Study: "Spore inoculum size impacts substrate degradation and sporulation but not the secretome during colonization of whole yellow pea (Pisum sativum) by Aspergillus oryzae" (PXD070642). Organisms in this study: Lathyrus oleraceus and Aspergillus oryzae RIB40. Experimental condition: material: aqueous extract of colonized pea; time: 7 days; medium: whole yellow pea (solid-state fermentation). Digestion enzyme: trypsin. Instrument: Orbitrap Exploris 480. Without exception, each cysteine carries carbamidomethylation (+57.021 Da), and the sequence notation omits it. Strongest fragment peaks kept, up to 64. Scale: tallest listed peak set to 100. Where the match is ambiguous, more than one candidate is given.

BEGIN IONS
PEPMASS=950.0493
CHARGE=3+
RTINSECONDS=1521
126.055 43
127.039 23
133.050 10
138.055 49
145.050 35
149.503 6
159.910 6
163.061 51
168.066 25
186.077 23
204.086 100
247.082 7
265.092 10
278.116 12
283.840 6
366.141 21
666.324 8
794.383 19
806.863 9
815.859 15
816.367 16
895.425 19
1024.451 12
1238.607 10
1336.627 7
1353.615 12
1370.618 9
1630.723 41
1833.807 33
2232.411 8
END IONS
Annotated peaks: 138.055 oxonium HexNAc fragment | 168.066 oxonium HexNAc-2H2O | 186.077 oxonium HexNAc-H2O | 204.086 oxonium HexNAc | 278.116 b2 | 366.141 oxonium HexHexNAc | 666.324 y5 | 794.383 y7 | 815.859 Y0++ | 816.367 Y0++ M+1 | 895.425 y8 | 1353.615 y12 | 1630.723 Y0 | 1833.807 Y1
Candidate sequences:
1. N[Glycan:HexNAc2Hex5]YSNQETGANDYVR selected as M+1 | 90%
Modified residues: an N-glycan of composition HexNAc2Hex5 on N1
Explained intensity: 61%
Bond coverage: 4 of 13
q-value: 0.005